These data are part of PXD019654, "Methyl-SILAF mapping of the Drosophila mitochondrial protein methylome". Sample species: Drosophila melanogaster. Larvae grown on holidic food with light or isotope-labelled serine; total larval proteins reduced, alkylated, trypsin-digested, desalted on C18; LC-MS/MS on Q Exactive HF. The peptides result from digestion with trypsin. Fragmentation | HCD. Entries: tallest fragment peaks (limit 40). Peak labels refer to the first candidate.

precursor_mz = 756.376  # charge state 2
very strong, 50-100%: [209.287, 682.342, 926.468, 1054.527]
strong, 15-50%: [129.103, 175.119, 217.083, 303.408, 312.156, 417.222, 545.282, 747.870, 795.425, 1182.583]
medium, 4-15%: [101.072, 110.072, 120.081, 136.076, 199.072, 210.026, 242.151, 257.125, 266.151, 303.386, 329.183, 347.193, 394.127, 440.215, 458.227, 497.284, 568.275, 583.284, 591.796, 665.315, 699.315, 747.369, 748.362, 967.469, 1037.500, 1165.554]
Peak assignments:
imm. Q: 101.07
imm. H: 110.07
y1: 175.12
b2-H2O: 199.07
b2: 217.08
int. LQ: 242.15
int. QQ: 257.13
b3-H2O: 312.16
int. SLQ: 329.18
y3: 417.22
b4-H2O: 440.22
b4: 458.23
y4: 545.28
b5-H2O: 568.28
y9-NH3 2+: 583.28
y9 2+: 591.80
y5-NH3: 665.32
y5: 682.34
b6-H2O: 699.32
precursor-H2O 2+: 747.37
precursor-NH3 2+: 747.87
y6: 795.43
y7: 926.47
b8: 967.47
y8-NH3: 1037.50
y8: 1054.53
y9-NH3: 1165.55
y9: 1182.58
Top hit: ESLQQMLHQNQR
ID confidence: secure
PTMs: none | Elemental formula: C61H102N22O21S | Calculated mass: 1510.7311 Da | Share of listed intensity explained: 72% | Bond coverage: 9 of 11 | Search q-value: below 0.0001